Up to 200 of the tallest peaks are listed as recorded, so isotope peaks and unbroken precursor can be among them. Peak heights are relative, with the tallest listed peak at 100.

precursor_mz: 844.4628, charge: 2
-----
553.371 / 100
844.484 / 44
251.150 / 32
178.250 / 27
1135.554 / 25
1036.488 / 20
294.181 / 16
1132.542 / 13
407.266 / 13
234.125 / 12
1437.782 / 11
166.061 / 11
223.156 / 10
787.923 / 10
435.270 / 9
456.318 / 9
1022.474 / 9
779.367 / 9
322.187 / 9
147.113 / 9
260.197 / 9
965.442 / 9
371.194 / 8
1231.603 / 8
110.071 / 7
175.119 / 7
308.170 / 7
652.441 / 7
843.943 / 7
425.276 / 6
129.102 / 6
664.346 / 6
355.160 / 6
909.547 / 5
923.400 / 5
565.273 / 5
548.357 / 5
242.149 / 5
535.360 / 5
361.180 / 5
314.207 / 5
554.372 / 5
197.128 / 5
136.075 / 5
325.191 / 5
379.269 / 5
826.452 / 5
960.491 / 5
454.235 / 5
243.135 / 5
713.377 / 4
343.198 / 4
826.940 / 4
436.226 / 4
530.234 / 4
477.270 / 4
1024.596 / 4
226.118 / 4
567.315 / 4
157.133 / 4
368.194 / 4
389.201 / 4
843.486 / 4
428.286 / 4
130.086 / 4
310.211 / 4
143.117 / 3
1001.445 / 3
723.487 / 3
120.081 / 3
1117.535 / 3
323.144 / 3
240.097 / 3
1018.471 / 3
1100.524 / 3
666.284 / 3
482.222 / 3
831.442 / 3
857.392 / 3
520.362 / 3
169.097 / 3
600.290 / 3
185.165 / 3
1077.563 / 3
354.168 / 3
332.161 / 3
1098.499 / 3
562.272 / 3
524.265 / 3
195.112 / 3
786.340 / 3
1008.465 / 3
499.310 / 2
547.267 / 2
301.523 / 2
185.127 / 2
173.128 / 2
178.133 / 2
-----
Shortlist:
1. LHGQEVDWAVPPVIK - confident, 99%
PTMs: none
Calculated mass: 1686.9093 Da
Measured neutral mass: 1686.911 Da
Residues whose order the peaks leave open: P12-V13
Identified fragments: 147.113 (y1), 260.197 (y2), 456.318 (y4), 553.371 (y5), 652.441 (y6), 723.487 (y7), 909.547 (y8), 1024.596 (y9), 1437.782 (y13), 787.923 (y14(2+)), 251.150 (b2), 308.170 (b3), 436.226 (b4), 565.273 (b5), 664.346 (b6), 779.367 (b7), 965.442 (b8), 1036.488 (b9), 1135.554 (b10), 129.102 (y1-H2O), 130.086 (y1-NH3), 547.267 (b5-H2O), 1018.471 (b9-H2O), 1117.535 (b10-H2O), 223.156 (a2), 195.112 (internal-PP), 197.128 (internal-VP), 294.181 (internal-VPP), 310.211 (internal-PVI), 323.144 (internal-HGQ), 407.266 (internal-PPVI), 110.071 (imm(H)), 554.372 (y5 isotope)

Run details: Derived from Moorella thermoacetica ATCC 39073. Sample details: strain: ATCC 39073. Proteolytic enzyme: trypsin. Instrument and fragmentation method: Orbitrap Fusion Lumos, HCD.